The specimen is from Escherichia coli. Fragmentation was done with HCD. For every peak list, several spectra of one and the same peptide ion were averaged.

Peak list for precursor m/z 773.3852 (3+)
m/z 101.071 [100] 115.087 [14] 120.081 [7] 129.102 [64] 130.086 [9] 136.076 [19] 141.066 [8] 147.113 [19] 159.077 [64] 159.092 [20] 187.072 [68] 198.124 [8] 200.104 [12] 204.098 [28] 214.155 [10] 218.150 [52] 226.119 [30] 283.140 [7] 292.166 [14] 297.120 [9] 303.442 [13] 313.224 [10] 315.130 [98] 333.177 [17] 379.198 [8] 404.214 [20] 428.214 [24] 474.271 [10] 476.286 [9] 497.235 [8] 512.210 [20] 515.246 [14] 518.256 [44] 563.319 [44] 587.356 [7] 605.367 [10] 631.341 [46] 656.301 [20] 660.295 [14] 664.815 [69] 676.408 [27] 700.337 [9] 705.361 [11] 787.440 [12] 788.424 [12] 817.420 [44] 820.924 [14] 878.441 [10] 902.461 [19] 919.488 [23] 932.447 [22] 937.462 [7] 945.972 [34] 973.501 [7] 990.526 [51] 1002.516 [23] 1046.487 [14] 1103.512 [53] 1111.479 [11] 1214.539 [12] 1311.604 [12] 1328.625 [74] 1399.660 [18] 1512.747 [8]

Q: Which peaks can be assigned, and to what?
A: y1+ +K at 147.11 | y2+ +A at 218.15 | y3+ +D at 333.18 | y4+ +A at 404.21 | y5+ +N at 518.26 | y6+ +L at 631.34 | y7+ +W at 817.42 | y8+ +D at 932.45 | y9+ +N at 1046.49 | y10+ +G at 1103.51 | y12+ +PQ at 1328.63 | y12++ at 664.82 | y13+ +A at 1399.66 | y13++ at 700.34 | y14+ +L at 1512.75 | y15++ +K at 820.92 | y16++ +Y at 902.46 | y17++ +S at 945.97 | y18++ +L at 1002.52 | b2+ +DA at 187.07 | b3+ +Q at 315.13 | b4+ +L at 428.21 | b5+ +S at 515.25 | b8+ +YKL at 919.49 | b9+ +A at 990.53 | y1-H2O+ at 129.10 | y1-NH3+ at 130.09 | y11-NH3+ at 1214.54 | y12-NH3+ at 1311.60 | y12-NH3++ at 656.30 | y17-NH3++ at 937.46 | b3-H2O+ at 297.12 | b5-H2O+ at 497.24 | b6-H2O+ at 660.30 | b9-NH3+ at 973.50 | a2+ at 159.08 | internal-PQ-CO at 198.12 | internal-AQ at 200.10 | internal-PQ at 226.12 | internal-PQG at 283.14 | internal-YK at 292.17 | internal-KLA at 313.22 | internal-SYK at 379.20 | internal-YKLA at 476.29 | internal-PQGND at 512.21 | Imm-Q at 101.07 | Imm-Y at 136.08 | Imm-W at 159.09

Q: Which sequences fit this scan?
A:
- DAQLSYKLAPQGNDWLNADAK, 0.99

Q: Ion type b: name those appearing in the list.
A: b2, b3, b4, b5, b8 and b9.

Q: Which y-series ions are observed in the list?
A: y1, y2, y3, y4, y5, y6, y7, y8, y9, y10, y12, y13, y14, y15, y16, y17 and y18.

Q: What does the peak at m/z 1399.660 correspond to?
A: m/z 1399.660 = y13+; the last 13 residues (APQGNDWLNADAK), charge 1+.